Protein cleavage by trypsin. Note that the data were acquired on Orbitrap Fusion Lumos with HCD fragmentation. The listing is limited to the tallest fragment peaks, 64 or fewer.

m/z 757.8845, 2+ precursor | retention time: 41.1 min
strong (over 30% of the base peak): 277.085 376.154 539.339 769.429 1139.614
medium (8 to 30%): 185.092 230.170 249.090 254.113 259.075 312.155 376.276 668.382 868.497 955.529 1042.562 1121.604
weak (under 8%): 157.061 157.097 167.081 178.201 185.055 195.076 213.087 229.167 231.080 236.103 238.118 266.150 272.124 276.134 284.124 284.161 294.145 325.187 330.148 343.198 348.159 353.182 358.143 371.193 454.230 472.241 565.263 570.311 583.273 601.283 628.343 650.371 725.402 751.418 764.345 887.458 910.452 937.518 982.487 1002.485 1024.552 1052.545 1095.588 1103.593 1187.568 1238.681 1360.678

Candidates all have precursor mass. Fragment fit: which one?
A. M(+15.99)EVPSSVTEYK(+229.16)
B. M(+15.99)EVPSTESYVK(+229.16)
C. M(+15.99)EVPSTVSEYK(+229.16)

Answer: A, M(+15.99)EVPSSVTEYK(+229.16). The counts of b and y ions that match are 12 for A, 8 for B and 10 for C.

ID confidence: 99%
Annotated peaks: {"y8": 1139.614, "y4": 769.429, "b3": 376.154, "b2": 277.085, "y2": 539.339, "b3-CH4SO": 312.155, "y1": 376.276, "y3": 668.382, "y6": 955.529, "y7": 1042.562, "b2-H2O": 259.075, "a2": 249.090, "y5": 868.497, "whole tag": 230.170, "y8-H2O": 1121.604, "internal-PSS-H2O": 254.113, "internal-PS": 185.092, "b2-CH4SO": 213.087, "b3-H2O": 358.143, "internal-PSS": 272.124, "internal-VPS": 284.161, "internal-PS-H2O": 167.081, "y9": 1238.681, "y3-H2O": 650.371, "a3": 348.159, "internal-VPSS": 371.193, "y7-H2O": 1024.552, "internal-PS-CO": 157.097, "b6-CH4SO": 583.273, "y8(2+)": 570.311, "y6-H2O": 937.518, "y4-H2O": 751.418, "internal-PSSVTE": 601.283, "internal-VPS-H2O": 266.150, "internal-PSSVT": 472.241}